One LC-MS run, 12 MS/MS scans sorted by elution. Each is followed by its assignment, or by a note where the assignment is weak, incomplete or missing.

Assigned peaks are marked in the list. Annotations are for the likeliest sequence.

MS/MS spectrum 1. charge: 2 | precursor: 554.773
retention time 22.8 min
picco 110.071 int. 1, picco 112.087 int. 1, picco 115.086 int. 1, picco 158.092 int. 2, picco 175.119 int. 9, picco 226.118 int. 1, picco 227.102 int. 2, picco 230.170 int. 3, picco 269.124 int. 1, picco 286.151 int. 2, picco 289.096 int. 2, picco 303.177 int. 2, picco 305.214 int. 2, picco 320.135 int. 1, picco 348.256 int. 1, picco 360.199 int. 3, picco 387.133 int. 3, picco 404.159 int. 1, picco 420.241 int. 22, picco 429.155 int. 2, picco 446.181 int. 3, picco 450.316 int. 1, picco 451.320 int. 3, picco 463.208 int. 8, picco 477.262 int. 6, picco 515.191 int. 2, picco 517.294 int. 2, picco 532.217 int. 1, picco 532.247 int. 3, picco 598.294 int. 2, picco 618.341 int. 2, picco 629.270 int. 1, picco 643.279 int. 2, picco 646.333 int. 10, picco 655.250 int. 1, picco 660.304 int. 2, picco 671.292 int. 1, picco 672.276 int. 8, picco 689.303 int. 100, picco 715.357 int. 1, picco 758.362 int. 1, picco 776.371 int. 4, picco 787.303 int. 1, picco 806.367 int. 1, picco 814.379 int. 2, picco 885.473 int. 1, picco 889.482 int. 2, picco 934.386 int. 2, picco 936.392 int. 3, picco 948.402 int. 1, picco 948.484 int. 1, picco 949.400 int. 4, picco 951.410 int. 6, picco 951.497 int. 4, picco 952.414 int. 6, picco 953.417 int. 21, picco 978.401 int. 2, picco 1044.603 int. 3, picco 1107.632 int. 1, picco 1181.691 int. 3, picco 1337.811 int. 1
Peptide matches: none found
Precursor neutral mass: 1107.531 Da

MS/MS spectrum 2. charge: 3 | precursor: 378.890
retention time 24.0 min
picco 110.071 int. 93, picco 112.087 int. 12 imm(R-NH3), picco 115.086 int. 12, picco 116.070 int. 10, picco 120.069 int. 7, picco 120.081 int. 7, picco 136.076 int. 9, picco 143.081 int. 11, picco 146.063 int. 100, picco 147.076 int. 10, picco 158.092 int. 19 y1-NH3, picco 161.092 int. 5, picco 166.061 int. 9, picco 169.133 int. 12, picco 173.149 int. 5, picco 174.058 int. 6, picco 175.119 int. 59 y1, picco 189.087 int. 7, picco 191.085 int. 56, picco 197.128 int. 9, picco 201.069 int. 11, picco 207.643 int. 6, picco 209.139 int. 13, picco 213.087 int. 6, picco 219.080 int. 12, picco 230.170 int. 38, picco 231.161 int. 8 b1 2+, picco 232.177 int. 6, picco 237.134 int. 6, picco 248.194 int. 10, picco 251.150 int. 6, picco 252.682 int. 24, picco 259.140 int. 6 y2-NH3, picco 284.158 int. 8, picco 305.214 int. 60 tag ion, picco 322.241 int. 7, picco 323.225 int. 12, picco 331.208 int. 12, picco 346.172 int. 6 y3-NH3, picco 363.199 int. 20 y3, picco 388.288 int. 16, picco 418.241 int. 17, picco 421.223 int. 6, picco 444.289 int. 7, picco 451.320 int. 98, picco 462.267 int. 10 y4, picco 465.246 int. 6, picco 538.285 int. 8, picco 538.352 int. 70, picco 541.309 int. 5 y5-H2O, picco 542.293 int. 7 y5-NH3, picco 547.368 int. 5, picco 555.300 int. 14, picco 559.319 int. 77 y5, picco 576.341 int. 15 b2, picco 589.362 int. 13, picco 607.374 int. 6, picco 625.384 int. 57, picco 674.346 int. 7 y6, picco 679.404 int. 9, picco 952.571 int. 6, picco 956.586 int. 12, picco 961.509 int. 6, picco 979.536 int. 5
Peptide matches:
- (tmtpro)-RDPVSTR - fairly high, 90%
Precursor neutral mass: 1133.648 Da

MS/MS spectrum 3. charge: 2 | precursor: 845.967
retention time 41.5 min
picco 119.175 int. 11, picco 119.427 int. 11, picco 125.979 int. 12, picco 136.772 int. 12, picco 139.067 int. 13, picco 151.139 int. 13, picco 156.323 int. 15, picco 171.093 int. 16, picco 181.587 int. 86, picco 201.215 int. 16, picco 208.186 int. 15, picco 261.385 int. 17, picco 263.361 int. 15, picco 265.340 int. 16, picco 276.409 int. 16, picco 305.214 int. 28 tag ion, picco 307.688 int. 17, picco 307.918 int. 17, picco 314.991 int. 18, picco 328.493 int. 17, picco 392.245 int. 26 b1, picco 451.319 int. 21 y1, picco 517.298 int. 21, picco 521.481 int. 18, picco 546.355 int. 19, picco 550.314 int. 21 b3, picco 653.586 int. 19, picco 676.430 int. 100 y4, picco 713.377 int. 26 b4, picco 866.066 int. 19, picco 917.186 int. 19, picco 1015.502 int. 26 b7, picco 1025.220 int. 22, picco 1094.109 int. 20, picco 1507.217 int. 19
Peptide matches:
- (tmtpro)-STGYSSQPGAK(tmtpro) - medium, 80%
Precursor neutral mass: 1689.919 Da

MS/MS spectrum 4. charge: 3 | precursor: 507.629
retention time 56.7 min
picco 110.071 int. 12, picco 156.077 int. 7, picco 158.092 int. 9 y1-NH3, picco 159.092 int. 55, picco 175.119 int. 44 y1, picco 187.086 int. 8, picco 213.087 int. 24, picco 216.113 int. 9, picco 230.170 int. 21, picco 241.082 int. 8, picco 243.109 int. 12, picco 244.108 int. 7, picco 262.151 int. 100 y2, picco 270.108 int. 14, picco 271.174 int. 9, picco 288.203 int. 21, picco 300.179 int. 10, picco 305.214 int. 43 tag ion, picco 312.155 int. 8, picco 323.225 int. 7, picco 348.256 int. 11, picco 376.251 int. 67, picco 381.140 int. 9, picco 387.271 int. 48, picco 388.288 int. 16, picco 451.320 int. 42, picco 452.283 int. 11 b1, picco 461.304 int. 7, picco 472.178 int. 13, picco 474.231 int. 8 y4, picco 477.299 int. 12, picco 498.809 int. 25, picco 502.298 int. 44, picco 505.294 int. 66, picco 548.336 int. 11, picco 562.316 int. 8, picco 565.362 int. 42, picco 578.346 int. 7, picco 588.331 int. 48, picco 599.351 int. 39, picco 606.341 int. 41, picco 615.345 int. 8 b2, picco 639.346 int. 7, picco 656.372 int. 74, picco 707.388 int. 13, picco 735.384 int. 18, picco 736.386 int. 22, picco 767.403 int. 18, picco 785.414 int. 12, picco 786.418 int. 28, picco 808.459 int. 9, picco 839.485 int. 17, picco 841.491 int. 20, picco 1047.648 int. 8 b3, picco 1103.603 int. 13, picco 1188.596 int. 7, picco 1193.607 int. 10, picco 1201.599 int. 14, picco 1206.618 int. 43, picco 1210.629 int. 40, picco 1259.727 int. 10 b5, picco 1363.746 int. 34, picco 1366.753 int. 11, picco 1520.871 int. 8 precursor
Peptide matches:
- (tmtpro)-FYK(tmtpro)PDSR - low, 60%
Precursor neutral mass: 1519.865 Da

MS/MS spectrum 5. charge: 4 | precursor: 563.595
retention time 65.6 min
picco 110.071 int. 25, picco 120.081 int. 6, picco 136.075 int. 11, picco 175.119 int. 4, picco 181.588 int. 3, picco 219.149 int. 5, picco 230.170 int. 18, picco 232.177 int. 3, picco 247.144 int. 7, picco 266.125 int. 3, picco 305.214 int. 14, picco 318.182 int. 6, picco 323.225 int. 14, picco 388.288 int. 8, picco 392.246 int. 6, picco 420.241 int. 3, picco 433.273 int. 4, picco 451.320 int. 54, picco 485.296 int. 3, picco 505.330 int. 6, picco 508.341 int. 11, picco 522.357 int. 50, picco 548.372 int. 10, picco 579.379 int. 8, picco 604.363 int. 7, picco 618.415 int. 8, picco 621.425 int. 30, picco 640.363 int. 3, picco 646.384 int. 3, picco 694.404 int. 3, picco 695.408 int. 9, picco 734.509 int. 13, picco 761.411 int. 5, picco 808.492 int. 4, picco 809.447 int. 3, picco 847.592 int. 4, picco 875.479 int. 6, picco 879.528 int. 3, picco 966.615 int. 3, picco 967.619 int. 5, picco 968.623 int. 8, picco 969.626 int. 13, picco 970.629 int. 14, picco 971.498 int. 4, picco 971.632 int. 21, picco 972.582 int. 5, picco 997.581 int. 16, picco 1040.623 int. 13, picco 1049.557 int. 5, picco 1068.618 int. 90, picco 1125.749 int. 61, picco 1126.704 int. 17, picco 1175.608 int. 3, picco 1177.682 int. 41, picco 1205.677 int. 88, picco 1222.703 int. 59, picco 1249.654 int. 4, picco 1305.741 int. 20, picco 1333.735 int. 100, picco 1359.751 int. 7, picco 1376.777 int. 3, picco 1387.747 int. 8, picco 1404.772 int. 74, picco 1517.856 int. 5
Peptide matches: unknown
Precursor neutral mass: 2250.351 Da

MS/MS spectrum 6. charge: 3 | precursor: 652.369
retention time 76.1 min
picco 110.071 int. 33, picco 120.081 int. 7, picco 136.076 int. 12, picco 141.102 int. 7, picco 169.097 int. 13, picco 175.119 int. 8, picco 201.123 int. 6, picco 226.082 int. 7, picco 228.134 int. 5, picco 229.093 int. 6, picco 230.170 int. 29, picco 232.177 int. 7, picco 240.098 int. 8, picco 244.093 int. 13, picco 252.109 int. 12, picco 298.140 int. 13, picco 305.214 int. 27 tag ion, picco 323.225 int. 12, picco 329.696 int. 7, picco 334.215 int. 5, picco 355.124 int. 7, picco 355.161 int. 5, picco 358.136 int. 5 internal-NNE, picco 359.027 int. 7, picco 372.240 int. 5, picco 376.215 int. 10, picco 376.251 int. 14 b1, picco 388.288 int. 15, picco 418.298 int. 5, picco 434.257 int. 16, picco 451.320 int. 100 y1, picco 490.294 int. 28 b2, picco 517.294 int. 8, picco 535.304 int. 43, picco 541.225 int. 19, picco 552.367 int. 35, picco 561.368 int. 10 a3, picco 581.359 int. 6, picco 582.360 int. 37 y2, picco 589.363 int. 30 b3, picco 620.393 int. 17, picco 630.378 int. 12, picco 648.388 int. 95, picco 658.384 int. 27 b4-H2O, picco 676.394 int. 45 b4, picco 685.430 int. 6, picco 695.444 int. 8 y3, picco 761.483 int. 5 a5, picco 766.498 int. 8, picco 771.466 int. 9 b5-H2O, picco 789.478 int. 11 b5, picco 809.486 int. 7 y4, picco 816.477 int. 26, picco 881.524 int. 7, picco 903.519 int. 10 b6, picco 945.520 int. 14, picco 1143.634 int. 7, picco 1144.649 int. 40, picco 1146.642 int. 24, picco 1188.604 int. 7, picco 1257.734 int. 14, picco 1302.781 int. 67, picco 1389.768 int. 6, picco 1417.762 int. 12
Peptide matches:
- (tmtpro)-ANVSINNENLMK(tmtpro) - high, 99%
Precursor neutral mass: 1954.085 Da
Looks chimeric with: (tmtpro)-ETLPAEQDLTTK(tmtpro) [z=3] - 535.304 = b2, 552.367 = y2, 648.388 = b3, 766.498 = y4, 816.477 = b5, 881.524 = y5, 945.520 = b6, 1188.604 = b8

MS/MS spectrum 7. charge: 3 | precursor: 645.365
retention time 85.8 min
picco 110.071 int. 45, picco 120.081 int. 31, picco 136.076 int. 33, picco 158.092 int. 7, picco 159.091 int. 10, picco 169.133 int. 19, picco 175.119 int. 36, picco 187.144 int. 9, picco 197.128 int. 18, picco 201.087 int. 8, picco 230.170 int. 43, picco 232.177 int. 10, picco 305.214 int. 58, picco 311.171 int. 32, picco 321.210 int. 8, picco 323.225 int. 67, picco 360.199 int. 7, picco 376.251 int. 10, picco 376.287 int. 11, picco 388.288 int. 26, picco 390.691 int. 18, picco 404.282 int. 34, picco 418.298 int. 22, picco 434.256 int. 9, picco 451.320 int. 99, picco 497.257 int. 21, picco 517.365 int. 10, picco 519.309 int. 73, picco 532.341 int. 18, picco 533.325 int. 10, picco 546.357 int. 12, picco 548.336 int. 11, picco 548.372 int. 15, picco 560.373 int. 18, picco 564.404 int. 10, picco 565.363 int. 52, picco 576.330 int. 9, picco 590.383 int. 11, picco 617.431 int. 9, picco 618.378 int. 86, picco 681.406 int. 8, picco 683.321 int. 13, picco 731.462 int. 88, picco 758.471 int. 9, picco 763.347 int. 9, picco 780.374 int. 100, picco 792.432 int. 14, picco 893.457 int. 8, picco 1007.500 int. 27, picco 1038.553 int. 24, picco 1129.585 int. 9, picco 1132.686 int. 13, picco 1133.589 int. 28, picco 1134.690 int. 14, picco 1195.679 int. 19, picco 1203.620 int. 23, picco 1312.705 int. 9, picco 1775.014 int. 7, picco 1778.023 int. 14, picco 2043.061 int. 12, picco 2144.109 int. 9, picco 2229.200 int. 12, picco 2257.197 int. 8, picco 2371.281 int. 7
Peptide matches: unassigned
Precursor neutral mass: 1933.073 Da

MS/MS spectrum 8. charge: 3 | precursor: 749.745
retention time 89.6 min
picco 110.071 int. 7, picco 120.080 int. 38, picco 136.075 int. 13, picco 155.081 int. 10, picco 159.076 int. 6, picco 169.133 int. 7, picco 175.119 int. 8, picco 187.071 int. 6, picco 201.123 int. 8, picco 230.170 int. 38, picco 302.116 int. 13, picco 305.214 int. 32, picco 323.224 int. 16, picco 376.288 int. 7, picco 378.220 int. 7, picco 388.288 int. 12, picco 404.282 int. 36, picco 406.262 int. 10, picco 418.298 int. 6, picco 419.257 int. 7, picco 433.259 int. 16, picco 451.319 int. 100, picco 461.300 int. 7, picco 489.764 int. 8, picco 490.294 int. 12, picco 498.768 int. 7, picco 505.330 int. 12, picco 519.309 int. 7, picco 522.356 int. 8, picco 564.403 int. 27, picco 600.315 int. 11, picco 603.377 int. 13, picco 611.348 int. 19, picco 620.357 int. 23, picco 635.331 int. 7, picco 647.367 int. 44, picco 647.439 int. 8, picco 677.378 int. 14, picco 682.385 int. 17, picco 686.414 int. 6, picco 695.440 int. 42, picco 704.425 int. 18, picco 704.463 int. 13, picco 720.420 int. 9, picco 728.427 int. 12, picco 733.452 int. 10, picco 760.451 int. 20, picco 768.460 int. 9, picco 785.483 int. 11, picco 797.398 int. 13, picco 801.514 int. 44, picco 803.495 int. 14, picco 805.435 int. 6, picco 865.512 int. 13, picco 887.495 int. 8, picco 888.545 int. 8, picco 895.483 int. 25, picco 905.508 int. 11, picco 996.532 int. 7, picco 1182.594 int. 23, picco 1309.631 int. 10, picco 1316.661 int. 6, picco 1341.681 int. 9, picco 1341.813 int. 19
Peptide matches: no peptide assigned
Precursor neutral mass: 2246.213 Da

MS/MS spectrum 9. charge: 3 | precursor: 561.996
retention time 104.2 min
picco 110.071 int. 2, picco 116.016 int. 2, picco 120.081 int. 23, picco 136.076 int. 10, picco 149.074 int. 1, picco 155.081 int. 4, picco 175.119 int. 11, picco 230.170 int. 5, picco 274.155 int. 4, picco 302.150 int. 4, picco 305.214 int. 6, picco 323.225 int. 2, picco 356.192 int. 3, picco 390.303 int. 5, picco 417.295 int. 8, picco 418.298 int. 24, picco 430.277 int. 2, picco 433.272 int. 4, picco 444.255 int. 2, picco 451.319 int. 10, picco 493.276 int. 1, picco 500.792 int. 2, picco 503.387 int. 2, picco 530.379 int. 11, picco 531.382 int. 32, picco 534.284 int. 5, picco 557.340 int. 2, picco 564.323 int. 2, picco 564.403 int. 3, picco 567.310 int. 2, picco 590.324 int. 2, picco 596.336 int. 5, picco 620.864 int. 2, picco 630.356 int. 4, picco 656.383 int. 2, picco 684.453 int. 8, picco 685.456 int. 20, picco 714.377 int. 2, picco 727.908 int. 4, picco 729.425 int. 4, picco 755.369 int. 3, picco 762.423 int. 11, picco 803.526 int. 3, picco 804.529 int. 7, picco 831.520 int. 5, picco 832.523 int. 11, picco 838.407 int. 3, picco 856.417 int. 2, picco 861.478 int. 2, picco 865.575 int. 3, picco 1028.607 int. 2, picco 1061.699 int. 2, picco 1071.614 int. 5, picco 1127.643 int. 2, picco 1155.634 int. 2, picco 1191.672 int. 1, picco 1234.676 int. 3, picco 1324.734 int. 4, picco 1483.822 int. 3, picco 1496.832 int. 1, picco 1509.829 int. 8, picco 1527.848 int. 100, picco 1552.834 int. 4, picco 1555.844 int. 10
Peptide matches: none found
Precursor neutral mass: 1682.966 Da

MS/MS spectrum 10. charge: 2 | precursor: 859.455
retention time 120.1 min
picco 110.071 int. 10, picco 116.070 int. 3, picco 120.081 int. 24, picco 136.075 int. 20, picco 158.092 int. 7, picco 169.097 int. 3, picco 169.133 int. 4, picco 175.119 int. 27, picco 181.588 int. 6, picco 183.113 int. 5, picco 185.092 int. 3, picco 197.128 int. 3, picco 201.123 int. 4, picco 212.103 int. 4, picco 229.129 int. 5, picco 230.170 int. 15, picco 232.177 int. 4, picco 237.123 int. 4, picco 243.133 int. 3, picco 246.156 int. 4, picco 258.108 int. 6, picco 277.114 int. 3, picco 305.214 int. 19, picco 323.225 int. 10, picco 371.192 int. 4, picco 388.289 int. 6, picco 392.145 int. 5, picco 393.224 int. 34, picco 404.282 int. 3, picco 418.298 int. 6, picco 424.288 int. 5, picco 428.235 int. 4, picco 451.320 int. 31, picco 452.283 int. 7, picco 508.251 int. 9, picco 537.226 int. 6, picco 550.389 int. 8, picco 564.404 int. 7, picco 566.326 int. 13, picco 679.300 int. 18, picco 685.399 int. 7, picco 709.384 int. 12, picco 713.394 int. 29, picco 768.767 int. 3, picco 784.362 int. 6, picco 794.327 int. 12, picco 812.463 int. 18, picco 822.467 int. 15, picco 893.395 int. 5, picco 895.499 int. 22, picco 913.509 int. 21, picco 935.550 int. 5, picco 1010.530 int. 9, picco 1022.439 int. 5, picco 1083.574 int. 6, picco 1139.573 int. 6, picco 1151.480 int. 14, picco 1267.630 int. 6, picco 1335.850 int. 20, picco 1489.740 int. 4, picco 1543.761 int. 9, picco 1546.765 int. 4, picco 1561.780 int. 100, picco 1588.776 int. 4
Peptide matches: no confident match
Precursor neutral mass: 1716.895 Da
Seems to contain ions of: (tmtpro)-FQELIFEDFAR [z=2] - 175.119 = y1, 246.156 = y2, 393.224 = y3, 508.251 = y4, 709.384 = b3, 784.362 = y6, 822.467 = b4, 935.550 = b5, 1010.530 = y8, 1139.573 = y9, 1267.630 = y10

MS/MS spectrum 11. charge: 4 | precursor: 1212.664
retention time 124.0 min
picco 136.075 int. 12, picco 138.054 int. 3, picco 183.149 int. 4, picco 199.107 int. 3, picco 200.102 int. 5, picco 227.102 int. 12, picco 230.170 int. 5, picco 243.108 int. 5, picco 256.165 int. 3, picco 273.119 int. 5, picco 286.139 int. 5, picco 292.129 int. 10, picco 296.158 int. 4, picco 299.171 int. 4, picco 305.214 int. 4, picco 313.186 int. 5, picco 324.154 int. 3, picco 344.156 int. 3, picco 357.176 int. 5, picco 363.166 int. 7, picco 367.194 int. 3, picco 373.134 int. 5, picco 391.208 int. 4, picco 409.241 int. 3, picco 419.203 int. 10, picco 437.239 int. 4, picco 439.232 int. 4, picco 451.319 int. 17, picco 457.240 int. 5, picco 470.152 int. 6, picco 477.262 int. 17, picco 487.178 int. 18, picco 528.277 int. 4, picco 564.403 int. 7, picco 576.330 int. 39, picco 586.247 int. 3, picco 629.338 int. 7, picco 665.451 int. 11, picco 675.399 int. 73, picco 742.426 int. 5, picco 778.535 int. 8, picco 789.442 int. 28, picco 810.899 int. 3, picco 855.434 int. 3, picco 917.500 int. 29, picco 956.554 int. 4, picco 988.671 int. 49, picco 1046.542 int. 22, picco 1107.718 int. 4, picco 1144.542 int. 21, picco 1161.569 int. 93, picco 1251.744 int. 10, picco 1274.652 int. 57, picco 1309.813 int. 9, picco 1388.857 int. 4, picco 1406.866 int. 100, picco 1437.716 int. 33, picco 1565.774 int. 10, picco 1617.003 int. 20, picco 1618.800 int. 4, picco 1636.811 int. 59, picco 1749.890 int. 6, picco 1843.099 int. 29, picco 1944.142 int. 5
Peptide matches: unassigned
Precursor neutral mass: 4846.627 Da

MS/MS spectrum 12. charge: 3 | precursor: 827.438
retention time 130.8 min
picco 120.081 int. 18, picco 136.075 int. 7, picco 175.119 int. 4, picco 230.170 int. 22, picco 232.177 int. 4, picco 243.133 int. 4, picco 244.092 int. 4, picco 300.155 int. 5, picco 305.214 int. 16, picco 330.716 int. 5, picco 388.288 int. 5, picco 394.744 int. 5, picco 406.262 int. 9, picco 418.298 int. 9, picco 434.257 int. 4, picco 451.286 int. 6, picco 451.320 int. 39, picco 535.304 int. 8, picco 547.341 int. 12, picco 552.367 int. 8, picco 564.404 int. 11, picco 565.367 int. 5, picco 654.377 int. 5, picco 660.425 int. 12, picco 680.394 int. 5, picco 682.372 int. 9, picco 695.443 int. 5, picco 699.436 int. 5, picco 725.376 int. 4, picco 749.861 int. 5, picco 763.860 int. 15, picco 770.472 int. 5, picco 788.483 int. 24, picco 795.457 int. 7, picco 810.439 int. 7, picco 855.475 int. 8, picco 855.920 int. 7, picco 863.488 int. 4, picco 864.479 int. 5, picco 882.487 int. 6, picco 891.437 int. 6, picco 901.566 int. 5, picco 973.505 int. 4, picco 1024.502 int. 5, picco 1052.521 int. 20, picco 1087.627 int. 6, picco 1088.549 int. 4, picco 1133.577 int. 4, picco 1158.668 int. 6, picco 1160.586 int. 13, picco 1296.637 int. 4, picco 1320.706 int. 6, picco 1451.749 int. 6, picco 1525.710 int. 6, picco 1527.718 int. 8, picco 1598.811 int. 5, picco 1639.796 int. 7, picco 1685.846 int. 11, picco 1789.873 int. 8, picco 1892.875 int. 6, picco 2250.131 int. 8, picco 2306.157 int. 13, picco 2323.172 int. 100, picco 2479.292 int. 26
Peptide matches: unidentified
Precursor neutral mass: 2479.292 Da
Seems to contain ions of: (tmtpro)-ELLQLADALGPSIC(cam)MLK(tmtpro) [z=3] - 451.320 = y1, 547.341 = b2, 564.404 = y2, 660.425 = b3, 695.443 = y3, 788.483 = b4, 855.475 = y4, 901.566 = b5, 1087.627 = b7, 1158.668 = b8

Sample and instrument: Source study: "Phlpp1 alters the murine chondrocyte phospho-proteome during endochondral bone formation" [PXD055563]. The sample was obtained from Mus musculus. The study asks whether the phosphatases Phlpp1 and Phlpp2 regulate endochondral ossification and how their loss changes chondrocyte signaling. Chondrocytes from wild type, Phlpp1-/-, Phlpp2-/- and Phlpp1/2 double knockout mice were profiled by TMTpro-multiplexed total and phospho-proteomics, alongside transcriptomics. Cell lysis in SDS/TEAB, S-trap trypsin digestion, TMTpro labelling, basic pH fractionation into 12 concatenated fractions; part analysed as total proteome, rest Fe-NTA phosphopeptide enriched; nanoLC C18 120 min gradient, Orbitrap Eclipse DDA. Peptides were generated by digestion with trypsin.